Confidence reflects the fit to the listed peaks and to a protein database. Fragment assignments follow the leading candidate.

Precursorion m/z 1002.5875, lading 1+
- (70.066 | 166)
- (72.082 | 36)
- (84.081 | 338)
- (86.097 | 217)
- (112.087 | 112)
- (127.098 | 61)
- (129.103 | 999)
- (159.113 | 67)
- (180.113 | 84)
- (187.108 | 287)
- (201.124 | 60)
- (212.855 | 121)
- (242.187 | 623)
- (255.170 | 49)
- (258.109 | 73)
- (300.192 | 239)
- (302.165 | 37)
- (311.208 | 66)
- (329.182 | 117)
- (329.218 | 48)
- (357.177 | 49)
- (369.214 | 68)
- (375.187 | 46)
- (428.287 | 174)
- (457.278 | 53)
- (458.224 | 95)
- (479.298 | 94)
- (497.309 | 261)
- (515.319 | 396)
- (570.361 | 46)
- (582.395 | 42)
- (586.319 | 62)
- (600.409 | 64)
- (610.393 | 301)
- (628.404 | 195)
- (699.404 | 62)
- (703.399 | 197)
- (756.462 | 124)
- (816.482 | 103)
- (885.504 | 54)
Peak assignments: 72.082 -> immonium V | 84.081 -> immonium K-NH3 | 86.097 -> immonium L/I | 159.113 -> a2 | 187.108 -> b2 | 201.124 -> internal SI | 242.187 -> internal LK | 258.109 -> internal QE | 300.192 -> b3 | 311.208 -> internal LKS-H2O | 329.182 -> internal SIQ | 329.218 -> internal LKS | 357.177 -> y3-H2O | 375.187 -> y3 | 428.287 -> b4 | 457.278 -> internal KSIQ | 458.224 -> internal SIQE | 497.309 -> b5-H2O | 515.319 -> b5 | 600.409 -> a6 | 610.393 -> b6-H2O | 628.404 -> b6 | 703.399 -> y6 | 756.462 -> b7 | 816.482 -> y7 | 885.504 -> b8
Interpretation: SVLKSIQEV, probability 99%
Modifications: none | Chemical formula: C44H79N11O15 | Calculated mass: 1001.5757 Da | Precursor mass error: +4.5 ppm | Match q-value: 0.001 | From protein: Exosome RNA helicase MTR4 (MTREX, P42285) | Residues: 758-766 | Protein's organism: Homo sapiens | Observed mass: 1001.580 Da | Order not fixed by the main ion series: S1-V2

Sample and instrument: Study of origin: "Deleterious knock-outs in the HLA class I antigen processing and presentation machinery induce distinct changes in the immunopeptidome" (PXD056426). organism=Homo sapiens. HLA-I complexes immunoprecipitated with cross-linked W6/32 antibody from 10^8 cells, C18 desalting, iRT spike-in; Easy-nLC 1200 with 450 mm C18 column, 120 min gradient, Q Exactive HF-X, DDA Top20 and DIA. Sample conditions: strain: HAP1; material: cultured cells; extract: HLA class I immunopeptides (W6/32 immunoprecipitation). Keep in mind that nobody digested this sample with a protease before measuring it. Note that fragmentation was by HCD.